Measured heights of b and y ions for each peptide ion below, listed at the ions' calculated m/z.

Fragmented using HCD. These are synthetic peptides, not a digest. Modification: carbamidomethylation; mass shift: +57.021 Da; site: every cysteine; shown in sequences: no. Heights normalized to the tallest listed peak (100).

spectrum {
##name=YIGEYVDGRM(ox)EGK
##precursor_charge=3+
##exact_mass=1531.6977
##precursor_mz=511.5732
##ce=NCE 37
147.113/27 y1
204.134/65 y2
277.155/25 b2
333.177/4 y3
334.176/4 b3
347.171/24 y6^2+
404.685/15 y7^2+
454.219/25 y8^2+
463.219/6 b4
480.212/7 y4
527.254/4 b9^2+
535.750/46 y9^2+
600.272/6 y10^2+
628.782/59 y11^2+
685.324/11 y12^2+
693.335/54 y6
808.362/100 y7
907.430/45 y8
1070.494/18 y9
}

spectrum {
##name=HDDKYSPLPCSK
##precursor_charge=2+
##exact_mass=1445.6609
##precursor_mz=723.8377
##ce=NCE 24
253.093/75 b2
368.120/25 b3
491.228/100 y4
496.215/25 b4
655.308/25 y11^2+
701.365/50 y6
746.310/25 b6
788.397/50 y7
956.447/75 b8
1194.582/50 y10
}

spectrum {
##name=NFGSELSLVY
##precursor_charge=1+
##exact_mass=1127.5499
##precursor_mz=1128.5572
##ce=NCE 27
262.119/54 b2
281.150/10 y2
319.140/26 b3
394.234/3 y3
406.172/34 b4
481.266/3 y4
535.215/80 b5
594.350/6 y5
648.299/100 b6
723.392/1 y6
735.331/81 b7
848.415/76 b8
867.446/6 y8
947.483/77 b9
}

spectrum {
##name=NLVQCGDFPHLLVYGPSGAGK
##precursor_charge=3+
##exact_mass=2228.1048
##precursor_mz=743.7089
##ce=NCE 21
204.134/1 y2
228.134/88 b2
327.203/73 b3
455.261/8 b4
516.278/4 y6
573.299/7 y7
584.764/2 b10^2+
599.833/3 y12^2+
615.292/5 b5
641.306/3 b11^2+
648.359/8 y13^2+
697.848/4 b12^2+
721.893/17 y14^2+
736.362/11 y8
747.382/5 b13^2+
779.407/3 y15^2+
787.340/4 b7
807.917/25 y16^2+
828.914/1 b14^2+
835.431/6 y9
887.933/52 y17^2+
934.409/2 b8
948.515/6 y10
951.962/100 y18^2+
1001.496/89 y19^2+
1061.599/2 y11
1295.711/2 y13
}

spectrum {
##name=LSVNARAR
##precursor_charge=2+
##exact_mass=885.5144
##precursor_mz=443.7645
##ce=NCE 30
175.119/60 y1
201.123/46 b2
237.151/5 y4^2+
246.156/13 y2
294.172/13 y5^2+
343.706/54 y6^2+
387.222/100 y7^2+
473.294/6 y4
587.337/41 y5
641.373/17 b6
686.406/21 y6
712.410/18 b7
773.438/24 y7
}

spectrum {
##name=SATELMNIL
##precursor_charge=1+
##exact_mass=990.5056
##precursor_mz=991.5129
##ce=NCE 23
389.167/5 b4
490.269/6 y4
502.251/17 b5
603.353/4 y5
633.291/18 b6
732.396/1 y6
747.334/30 b7
833.444/2 y7
860.418/100 b8
}

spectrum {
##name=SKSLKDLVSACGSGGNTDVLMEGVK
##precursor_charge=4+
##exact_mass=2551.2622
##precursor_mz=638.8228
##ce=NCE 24
147.113/8 y1
216.134/9 b2
246.181/2 y2
303.166/1 b3
303.203/8 y3
338.689/8 y6^2+
386.732/4 b7^2+
388.223/7 y7^2+
416.250/4 b4
432.245/13 y4
436.266/13 b8^2+
483.245/1 b15^3+
496.260/4 y9^2+
515.301/7 b10^2+
521.259/1 b16^3+
544.345/2 b5
554.942/24 b17^3+
563.286/61 y5
593.284/7 b18^3+
595.316/8 b11^2+
623.827/5 b12^2+
626.307/3 b19^3+
667.343/7 b13^2+
676.370/100 y6
695.853/8 b14^2+
724.364/17 b15^2+
769.703/2 b23^3+
772.456/5 b7
775.438/50 y7
781.386/38 b16^2+
822.417/2 y24^3+
831.909/7 b17^2+
871.525/13 b8
889.423/74 b18^2+
890.465/33 y8
890.914/10 y18^2+
938.957/18 b19^2+
958.557/3 b9
991.513/8 y9
995.499/4 b20^2+
1029.594/4 b10
1061.019/1 b21^2+
1105.556/1 y10
1154.051/2 b23^2+
1189.625/1 b11
1203.586/1 b24^2+
}

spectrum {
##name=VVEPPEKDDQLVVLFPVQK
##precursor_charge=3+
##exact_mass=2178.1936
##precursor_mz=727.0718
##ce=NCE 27
147.113/5 y1
199.144/62 b2
275.171/11 y2
328.187/30 b3
366.226/3 y6^2+
374.240/2 y3
415.760/2 y7^2+
425.239/2 b4
465.295/1 y8^2+
471.293/81 y4
569.275/28 b10^2+
618.361/88 y5
625.817/43 b11^2+
651.335/2 b6
675.351/28 b12^2+
724.885/9 b13^2+
731.445/66 y6
779.430/1 b7
781.427/2 b14^2+
830.513/100 y7
877.988/11 y15^2+
926.514/73 y16^2+
929.582/34 y8
991.036/10 y17^2+
1009.484/4 b9
1040.570/2 y18^2+
1042.666/5 y9
1137.542/38 b10
1170.724/1 y10
1250.626/24 b11
1349.695/8 b12
1448.763/2 b13
}

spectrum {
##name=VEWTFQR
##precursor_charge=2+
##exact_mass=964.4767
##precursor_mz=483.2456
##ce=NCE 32
175.119/10 y1
229.118/25 b2
303.178/6 y2
369.190/2 y5^2+
415.198/1 b3
450.246/19 y3
551.294/42 y4
737.373/100 y5
866.416/21 y6
}

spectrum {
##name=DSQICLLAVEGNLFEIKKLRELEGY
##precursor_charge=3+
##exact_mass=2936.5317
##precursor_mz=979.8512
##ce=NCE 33
182.081/4 y1
203.066/19 b2
239.103/2 y2
331.125/100 b3
368.145/2 y3
444.209/52 b4
568.327/2 y9^2+
604.240/24 b5
610.272/2 y5
624.869/2 y10^2+
717.324/20 b6
762.925/7 y12^2+
766.373/20 y6
819.467/5 y13^2+
830.408/7 b7
876.488/4 y14^2+
879.457/23 y7
901.445/6 b8
904.999/35 y15^2+
969.520/38 y16^2+
1000.513/2 b9
1007.552/26 y8
1019.054/49 y17^2+
1054.573/83 y18^2+
1086.590/1 b19^2+
1111.115/59 y19^2+
1135.647/23 y9
1167.657/27 y20^2+
1247.672/45 y21^2+
1304.214/9 y22^2+
1377.774/8 y11
1524.842/2 y12
}